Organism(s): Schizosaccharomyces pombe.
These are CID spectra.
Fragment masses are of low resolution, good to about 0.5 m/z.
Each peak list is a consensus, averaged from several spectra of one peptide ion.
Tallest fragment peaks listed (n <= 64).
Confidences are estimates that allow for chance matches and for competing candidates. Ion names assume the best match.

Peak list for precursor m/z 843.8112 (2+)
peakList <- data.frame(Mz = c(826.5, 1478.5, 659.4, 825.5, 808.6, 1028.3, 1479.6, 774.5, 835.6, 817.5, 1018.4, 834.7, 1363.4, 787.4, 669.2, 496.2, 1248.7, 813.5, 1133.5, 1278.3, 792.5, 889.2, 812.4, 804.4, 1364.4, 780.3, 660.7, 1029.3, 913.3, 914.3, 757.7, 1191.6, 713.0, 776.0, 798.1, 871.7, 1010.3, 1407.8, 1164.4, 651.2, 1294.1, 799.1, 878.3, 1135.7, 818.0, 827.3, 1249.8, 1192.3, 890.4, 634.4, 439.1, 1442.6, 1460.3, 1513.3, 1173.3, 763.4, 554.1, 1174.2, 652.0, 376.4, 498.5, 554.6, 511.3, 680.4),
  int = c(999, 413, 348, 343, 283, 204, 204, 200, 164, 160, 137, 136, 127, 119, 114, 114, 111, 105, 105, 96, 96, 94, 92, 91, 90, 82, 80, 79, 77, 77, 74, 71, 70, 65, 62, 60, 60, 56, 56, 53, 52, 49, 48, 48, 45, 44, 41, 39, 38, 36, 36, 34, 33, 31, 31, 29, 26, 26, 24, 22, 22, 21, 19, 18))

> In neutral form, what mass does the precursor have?
With 1.00728 as the proton mass, (m/z − 1.00728) × 2 = 1685.608 Da.

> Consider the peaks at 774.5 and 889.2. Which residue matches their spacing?
The gap comes to 114.7. The residue that fits is aspartate (D), residue mass 115.0.

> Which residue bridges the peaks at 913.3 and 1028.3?
gap=115.0; residue=aspartate (D); residue mass=115.0

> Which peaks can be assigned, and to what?
- b4+, 439.1
- y4+, 496.2
- b5+, 554.1
- b6-H2O+, 651.2
- y5+, 659.4
- b6+, 669.2
- y6+, 774.5
- b7-H2O+, 780.3
- b7+, 798.1
- y13++, 808.6
- p-H2O++, 834.7
- p-NH3++, 835.6
- y7+, 889.2
- b8+, 913.3
- b9-H2O+, 1010.3
- y8+, 1018.4
- b9+, 1028.3
- b9+ iso1, 1029.3
- y9+, 1133.5
- b10-H2O+, 1173.3
- b10-H2O+ iso1, 1174.2
- y10+, 1248.7
- y10+ iso1, 1249.8
- b11+, 1278.3
- y11+, 1363.4
- y11+ iso1, 1364.4
- y12+, 1478.5
- y12+ iso1, 1479.6

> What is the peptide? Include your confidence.
AHDDDDEDDYSFSR [0.99]

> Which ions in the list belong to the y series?
y4, y5, y6, y7, y8, y9, y10, y11, y12 and y13.

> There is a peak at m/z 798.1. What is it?
Ion b7+ is the peak at m/z 798.1: the first 7 residues (AHDDDDE), charge 1+.